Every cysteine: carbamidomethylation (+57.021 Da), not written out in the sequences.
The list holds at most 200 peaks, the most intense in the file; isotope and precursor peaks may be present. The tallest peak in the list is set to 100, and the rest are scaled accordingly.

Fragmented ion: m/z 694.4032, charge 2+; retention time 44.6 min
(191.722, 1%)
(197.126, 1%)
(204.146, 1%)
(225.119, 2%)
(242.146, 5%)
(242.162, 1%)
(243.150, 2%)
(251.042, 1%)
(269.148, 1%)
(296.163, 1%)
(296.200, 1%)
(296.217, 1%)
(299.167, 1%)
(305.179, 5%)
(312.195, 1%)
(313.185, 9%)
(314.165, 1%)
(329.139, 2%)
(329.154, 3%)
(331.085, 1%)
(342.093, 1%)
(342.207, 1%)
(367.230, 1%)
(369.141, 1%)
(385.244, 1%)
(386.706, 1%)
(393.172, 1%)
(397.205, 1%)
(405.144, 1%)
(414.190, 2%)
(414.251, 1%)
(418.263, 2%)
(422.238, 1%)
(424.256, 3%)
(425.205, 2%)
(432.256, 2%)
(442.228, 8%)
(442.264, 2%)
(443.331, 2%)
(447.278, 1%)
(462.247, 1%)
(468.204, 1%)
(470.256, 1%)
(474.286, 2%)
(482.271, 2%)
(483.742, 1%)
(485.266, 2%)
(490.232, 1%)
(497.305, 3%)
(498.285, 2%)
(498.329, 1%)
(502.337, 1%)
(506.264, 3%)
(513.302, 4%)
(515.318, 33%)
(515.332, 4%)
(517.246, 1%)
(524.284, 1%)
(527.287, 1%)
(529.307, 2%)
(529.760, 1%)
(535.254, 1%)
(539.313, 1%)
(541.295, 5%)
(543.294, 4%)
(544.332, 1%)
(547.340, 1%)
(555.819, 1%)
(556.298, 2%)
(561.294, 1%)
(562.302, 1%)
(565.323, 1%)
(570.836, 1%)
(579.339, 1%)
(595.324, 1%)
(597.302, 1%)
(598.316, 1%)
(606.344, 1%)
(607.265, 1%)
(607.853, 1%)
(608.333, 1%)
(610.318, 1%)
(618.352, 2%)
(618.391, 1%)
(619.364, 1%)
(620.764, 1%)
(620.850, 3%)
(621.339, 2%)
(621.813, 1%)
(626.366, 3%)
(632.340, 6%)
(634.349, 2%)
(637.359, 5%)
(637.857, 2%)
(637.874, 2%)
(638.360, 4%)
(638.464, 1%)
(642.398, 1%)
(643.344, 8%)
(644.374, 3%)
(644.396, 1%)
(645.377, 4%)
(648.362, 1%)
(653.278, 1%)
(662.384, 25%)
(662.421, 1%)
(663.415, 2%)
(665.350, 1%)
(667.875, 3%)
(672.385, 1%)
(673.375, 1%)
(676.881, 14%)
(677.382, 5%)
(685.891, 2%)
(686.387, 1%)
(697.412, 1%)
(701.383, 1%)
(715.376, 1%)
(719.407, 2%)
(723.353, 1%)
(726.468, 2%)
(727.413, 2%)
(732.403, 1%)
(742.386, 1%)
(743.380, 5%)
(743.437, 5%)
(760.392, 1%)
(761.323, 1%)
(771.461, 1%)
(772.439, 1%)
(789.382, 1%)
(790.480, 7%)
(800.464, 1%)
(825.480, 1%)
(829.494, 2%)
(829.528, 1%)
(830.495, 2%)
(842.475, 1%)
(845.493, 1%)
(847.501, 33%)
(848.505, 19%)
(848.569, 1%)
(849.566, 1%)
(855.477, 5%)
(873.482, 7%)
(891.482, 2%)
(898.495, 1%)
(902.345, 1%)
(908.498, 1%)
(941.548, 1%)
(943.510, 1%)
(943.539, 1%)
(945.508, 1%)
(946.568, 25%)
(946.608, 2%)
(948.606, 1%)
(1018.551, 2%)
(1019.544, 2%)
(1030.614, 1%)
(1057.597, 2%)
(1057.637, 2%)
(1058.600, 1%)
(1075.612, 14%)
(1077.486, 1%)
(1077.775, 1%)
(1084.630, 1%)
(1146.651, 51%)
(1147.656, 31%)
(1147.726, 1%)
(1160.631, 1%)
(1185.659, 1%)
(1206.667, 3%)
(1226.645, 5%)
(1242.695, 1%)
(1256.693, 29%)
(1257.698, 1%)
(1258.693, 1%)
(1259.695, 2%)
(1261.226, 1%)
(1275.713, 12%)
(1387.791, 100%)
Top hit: LQAEVGKFPLTGK
Estimated probability: 0.99
Modified residues: none; Calculated mass: 1386.7871 Da; Precursor mass error: +3.4 ppm; Bond coverage: 10 of 12; Measured neutral mass: 1386.792 Da
Marked peaks:
1387.79	p
1146.65	y(11)
515.32	y(5)
847.50	y(8)
1147.66	y(11) M+1
1256.69	y(12)-H2O
662.38	y(6)
946.57	y(9)
848.51	y(8) M+1
1075.61	y(10)
313.19	b(3)
442.23	b(4)
873.48	b(8)
790.48	y(7)
305.18	y(3)
855.48	b(8)-H2O
541.30	b(5)
242.15	b(2)
513.30	a(5)
644.37	y(6)-H2O
424.26	y(8)++
497.31	y(5)-H2O
529.31	y(10)-H2O++
432.26	internal VGKF
243.15	b(2) M+1
685.89	p-NH3++
1057.60	y(10)-H2O
225.12	b(2)-NH3
498.29	y(5)-NH3
829.49	y(8)-H2O
418.26	y(4)
1259.70	y(12)-H2O M+3
621.34	b(12)++
425.21	b(4)-NH3
830.50	y(8)-H2O M+1
686.39	p-NH3++ M+1
1257.70	y(12)-H2O M+1
1258.69	y(12)-H2O M+2
1058.60	y(10)-H2O M+1
296.16	b(3)-NH3
598.32	b(6)
565.32	y(11)-NH3++

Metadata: The proteins had been digested by trypsin. Data acquired on timsTOF Pro.